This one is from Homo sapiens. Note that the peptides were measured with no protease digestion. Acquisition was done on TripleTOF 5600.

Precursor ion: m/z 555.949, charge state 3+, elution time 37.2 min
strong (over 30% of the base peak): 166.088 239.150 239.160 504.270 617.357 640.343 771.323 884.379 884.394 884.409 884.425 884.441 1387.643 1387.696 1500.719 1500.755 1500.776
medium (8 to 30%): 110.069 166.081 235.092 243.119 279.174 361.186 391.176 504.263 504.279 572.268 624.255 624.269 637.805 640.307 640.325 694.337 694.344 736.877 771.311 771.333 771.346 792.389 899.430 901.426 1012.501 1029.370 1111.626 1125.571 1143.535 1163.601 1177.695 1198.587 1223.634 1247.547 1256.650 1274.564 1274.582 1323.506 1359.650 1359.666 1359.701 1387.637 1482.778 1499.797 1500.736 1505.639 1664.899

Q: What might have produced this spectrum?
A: M[+15.9949]PHNQFIKMMIIF 95%

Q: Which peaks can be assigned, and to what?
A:
- 110.069: imm. H
- 166.088: y1
- 279.174: y2
- 391.176: int. KMM
- 504.270: int. IKMM
- 572.268: b9 2+
- 624.255: b5
- 637.805: b10 2+
- 694.337: b11 2+
- 771.323: b6
- 884.409: b7
- 1012.501: b8
- 1143.535: b9
- 1274.582: b10
- 1359.666: a11
- 1387.643: b11
- 1500.755: b12

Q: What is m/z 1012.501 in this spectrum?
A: For m/z 1012.501, the assignment is b8: the first 8 residues (MPHNQFIK), charge 1+.

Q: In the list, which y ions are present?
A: y1 and y2.

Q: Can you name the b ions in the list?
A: b5, b6, b7, b8, b9, b10, b11 and b12.